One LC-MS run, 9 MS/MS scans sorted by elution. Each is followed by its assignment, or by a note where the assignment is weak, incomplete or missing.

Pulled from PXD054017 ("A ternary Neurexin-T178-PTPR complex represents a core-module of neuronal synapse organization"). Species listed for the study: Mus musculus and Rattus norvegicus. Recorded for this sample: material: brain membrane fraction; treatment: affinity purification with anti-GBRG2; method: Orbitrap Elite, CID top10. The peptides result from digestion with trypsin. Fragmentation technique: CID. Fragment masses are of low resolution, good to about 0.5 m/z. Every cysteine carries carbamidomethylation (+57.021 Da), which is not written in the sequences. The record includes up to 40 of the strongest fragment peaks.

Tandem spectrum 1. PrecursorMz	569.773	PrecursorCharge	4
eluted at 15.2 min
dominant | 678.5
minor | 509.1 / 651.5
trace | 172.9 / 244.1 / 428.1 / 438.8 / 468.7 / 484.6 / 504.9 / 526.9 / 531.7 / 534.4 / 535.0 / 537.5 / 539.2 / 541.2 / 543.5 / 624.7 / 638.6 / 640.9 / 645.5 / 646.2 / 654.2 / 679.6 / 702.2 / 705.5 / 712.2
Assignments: none
Proposed peptide: no confident match
Neutral mass: 2275.063 Da

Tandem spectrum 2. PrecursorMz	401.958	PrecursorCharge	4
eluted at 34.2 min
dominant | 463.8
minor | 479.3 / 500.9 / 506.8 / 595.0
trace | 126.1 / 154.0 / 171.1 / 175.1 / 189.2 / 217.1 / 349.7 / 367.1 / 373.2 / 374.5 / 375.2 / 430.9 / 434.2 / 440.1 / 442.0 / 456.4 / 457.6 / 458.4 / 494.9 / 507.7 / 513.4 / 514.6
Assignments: 189.2 = a2 | 217.1 = b2 | 440.1 = y11³⁺ | 463.8 = y12³⁺ | 494.9 = y8²⁺ | 500.9 = y13-H2O³⁺ | 506.8 = y13³⁺ | 595.0 = y10²⁺
Proposed peptide: SEAESLKGKLEEER
P(correct): 98%
Alternatives: none
Monoisotopic mass: 1603.8053 Da
Neutral mass: 1603.803 Da
Order not shown by the fragments: S5-L6, K7-R14

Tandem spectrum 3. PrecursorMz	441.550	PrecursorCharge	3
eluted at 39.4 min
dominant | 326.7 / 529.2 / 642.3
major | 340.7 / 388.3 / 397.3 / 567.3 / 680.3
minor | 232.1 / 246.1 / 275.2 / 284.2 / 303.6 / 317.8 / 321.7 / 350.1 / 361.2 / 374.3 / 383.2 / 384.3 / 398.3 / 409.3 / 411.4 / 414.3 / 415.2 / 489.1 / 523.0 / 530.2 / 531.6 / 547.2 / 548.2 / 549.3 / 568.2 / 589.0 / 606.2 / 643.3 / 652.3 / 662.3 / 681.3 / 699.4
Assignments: none
Proposed peptide: no peptide assigned
Neutral mass: 1321.628 Da

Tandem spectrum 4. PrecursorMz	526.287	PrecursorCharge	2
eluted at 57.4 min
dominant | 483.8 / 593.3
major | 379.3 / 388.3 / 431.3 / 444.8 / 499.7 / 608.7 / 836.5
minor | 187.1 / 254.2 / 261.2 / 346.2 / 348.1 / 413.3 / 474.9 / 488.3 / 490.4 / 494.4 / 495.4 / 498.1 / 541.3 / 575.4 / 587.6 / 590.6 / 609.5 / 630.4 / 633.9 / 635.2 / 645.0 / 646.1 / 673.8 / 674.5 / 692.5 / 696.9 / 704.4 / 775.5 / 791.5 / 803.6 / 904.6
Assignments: 261.2 = y2 | 348.1 = y3 | 413.3 = b4 | 541.3 = b5 | 704.4 = b6 | 791.5 = b7 | 904.6 = b8
Proposed peptide: VLLSQYSLE
P(correct): 90%
Alternatives: none
Monoisotopic mass: 1050.5597 Da
Neutral mass: 1050.559 Da
Order not shown by the fragments: V1-S4

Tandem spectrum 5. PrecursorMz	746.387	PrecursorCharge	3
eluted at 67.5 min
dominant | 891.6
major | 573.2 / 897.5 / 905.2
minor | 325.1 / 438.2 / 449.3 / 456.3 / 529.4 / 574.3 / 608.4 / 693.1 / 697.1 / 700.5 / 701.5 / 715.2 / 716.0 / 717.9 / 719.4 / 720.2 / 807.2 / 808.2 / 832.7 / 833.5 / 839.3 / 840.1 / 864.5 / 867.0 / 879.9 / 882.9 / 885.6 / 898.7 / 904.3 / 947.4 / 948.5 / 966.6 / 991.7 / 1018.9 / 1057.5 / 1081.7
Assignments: 325.1 = b4-H2O | 438.2 = b5-H2O | 449.3 = y8²⁺ | 456.3 = b5 | 529.4 = y9²⁺ | 573.2 = y5 | 574.3 = y5 M+1 | 719.4 = b14²⁺ | 891.6 = y16²⁺ | 897.5 = y8 | 948.5 = y17²⁺ or b10-H2O | 966.6 = b10 | 991.7 = y18²⁺ | 1057.5 = y9 | 1081.7 = b11
Proposed peptide: AALSLPANVEDVCPNIPSLEK
P(correct): 99%
Alternatives: none
Monoisotopic mass: 2236.1409 Da
Neutral mass: 2236.139 Da
Order not shown by the fragments: A1-L3, S4-L5, P6-E10, N15-I16, P17-K21

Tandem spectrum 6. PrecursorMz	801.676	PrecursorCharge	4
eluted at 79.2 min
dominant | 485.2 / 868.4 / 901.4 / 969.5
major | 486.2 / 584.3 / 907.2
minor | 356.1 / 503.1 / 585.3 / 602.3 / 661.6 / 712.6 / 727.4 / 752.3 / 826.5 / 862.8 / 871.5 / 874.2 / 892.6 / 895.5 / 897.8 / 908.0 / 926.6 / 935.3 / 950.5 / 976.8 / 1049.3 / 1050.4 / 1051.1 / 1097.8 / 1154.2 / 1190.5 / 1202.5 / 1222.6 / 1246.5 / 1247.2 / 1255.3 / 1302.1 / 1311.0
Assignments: 356.1 = b6²⁺ | 485.2 = b9²⁺ | 895.5 = y8 | 950.5 = b9-H2O | 969.5 = b18²⁺ | 1097.8 = b21²⁺ | 1202.5 = b23-H2O²⁺ or y23-H2O²⁺ | 1247.2 = y24²⁺ | 1255.3 = b24²⁺
Proposed peptide: SVPWLKAGEASPPVFQEDAALDLSLAAHRK
P(correct): 65%
Alternatives: another sequence or form, 35%
Neutral mass: 3202.675 Da

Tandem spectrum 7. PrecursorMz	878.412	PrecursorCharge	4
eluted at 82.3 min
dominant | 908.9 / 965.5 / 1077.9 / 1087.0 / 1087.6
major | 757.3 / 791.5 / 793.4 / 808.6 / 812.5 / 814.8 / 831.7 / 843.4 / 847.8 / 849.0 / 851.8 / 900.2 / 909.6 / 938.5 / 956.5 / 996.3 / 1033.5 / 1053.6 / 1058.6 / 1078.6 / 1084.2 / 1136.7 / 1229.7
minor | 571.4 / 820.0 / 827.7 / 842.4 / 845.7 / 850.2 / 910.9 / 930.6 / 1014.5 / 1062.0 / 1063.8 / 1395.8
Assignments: 812.5 = a8 | 814.8 = y13²⁺ | 820.0 = y20³⁺ | 847.8 = b15²⁺ or y21-NH3³⁺ | 908.9 = y15²⁺ | 938.5 = y8 | 965.5 = y16²⁺ | 1053.6 = b10 | 1058.6 = y17²⁺ | 1084.2 = y28³⁺ | 1087.0 = y18²⁺ | 1136.7 = y19²⁺ | 1229.7 = y10 or y20²⁺ | 1395.8 = b13
Proposed peptide: IFPGQEPANVWVGWITSDFHQYDTGFDLDR
P(correct): 90%
Alternatives: none
Monoisotopic mass: 3509.6317 Da
Neutral mass: 3509.619 Da
Order not shown by the fragments: I1-F2, P3-V10, T16-S17, D18-Y22, D23-R30

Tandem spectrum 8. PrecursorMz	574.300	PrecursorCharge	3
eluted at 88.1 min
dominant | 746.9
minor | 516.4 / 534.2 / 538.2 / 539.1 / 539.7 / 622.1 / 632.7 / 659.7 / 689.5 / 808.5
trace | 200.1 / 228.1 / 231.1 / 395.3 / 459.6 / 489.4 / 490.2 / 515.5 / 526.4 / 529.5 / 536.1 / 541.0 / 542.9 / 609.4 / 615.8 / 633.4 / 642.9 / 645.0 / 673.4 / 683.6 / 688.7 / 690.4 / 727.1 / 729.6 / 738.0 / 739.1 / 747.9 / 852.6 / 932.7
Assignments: none
Proposed peptide: unknown
Neutral mass: 1719.878 Da

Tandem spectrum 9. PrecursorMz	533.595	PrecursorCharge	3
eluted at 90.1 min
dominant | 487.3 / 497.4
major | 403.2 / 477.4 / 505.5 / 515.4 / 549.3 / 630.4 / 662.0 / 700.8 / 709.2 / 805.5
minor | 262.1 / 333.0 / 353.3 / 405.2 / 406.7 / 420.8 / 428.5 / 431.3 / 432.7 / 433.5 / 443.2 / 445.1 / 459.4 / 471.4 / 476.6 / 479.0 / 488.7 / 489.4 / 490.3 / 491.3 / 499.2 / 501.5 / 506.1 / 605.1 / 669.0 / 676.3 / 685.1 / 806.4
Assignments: none
Proposed peptide: no confident match
Neutral mass: 1597.763 Da